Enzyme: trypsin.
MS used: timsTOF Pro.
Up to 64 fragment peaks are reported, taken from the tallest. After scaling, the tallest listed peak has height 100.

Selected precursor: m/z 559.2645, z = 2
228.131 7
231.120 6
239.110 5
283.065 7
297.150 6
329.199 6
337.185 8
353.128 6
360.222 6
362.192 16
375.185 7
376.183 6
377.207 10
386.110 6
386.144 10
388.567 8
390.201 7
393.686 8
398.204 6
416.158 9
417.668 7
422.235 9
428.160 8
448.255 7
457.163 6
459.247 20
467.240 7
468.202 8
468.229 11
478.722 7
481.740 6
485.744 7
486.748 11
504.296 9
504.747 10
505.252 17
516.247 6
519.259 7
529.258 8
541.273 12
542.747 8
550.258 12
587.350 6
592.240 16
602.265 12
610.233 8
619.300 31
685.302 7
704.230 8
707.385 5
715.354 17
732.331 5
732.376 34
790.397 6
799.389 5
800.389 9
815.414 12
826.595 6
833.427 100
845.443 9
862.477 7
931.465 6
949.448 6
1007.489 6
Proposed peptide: M[+15.9949]HTLNC[+57.0215]LGR
How sure: high, 99%
Formula: C44H76N16O14S2 | Theoretical neutral mass: 1116.5168 Da | Neutral mass: 1116.514 Da
Matched peaks: 505.25 y4 | 619.30 y5 | 732.38 y6 | 833.43 y7 | 485.74 y8^2+ | 386.14 b3 | 602.27 y5-NH3 | 715.35 y6-NH3 | 815.41 y7-H2O | 550.26 p-H2O^2+